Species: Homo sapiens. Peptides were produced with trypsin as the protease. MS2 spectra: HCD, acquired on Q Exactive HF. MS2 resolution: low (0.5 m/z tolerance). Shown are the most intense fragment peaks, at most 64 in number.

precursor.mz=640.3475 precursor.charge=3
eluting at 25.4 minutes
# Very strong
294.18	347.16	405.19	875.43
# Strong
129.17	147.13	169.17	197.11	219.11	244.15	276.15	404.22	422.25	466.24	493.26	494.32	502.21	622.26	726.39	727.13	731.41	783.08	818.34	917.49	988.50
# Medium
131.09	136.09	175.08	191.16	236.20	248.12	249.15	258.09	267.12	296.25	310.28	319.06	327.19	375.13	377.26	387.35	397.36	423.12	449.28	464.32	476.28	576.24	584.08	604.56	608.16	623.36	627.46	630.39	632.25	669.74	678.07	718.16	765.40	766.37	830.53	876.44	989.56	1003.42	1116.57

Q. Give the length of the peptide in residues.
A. The peptide has 18 residues.

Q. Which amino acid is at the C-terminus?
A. Lysine [K].

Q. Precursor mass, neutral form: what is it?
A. Computed: 1918.021 Da. Method: (m/z − 1.00728) × 3.

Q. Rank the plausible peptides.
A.
* SAPVIPTHQASVTTERPK - 0.99

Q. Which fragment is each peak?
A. 147.13 is y1; 244.15 is y2; 630.39 is y5; 731.41 is y6; 830.53 is y7; 917.49 is y8; 988.50 is y9; 1116.57 is y10; 627.46 is y11^2+; 678.07 is y12^2+; 726.39 is y13^2+; 783.08 is y14^2+; 466.24 is b9^2+; 502.21 is b10^2+; 129.17 is y1-H2O; 131.09 is a2; 327.19 is a4; 493.26 is b10-H2O^2+ or b10-NH3^2+; 989.56 is y9 iso1